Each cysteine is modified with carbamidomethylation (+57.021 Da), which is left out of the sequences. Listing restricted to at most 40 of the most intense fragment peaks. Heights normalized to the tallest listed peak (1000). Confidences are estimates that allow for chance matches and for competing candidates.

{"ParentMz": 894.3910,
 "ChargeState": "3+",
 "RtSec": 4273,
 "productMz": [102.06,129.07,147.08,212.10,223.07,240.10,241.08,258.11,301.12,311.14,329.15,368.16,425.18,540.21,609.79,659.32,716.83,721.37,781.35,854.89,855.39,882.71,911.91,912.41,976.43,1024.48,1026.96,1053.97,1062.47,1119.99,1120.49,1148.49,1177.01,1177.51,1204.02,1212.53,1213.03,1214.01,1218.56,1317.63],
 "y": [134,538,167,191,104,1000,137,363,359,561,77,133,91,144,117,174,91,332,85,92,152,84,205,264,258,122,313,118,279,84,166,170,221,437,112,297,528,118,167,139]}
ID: EQAGGDATENFEDVGHSTDAREMSK (0.99)
Modified residues: none
Mass error: +7.6 ppm
Residues the ladder does not order: E1-Q2, G15-H16, S17-D19, A20-K25
Fragment ions:
102.06: a1
129.07: int(AG)
240.10: b2-H2O
241.08: b2-NH3
258.11: b2
301.12: int(AGGD)
311.14: b3-H2O
329.15: b3
368.16: b4-H2O
425.18: b5-H2O
540.21: b6-H2O
609.79: y11 2+
659.32: y12 2+
716.83: y13 2+
721.37: y6
781.35: y14 2+
854.89: y15 2+
855.39: y15 2+ isotope
911.91: y16 2+
912.41: y16 2+ isotope
976.43: y17 2+
1024.48: y9
1026.96: y18 2+
1053.97: y19-NH3 2+
1062.47: y19 2+
1119.99: y20 2+
1148.49: y21 2+
1177.01: y22 2+
1177.51: y22 2+ isotope
1204.02: y23-NH3 2+
1212.53: y23 2+
1213.03: y23 2+ isotope
1218.56: y11
1317.63: y12

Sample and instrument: Source species: Homo sapiens. Experimental condition: method: Q Exactive, LC-MS/MS. Enzyme: trypsin. Frag. method: HCD.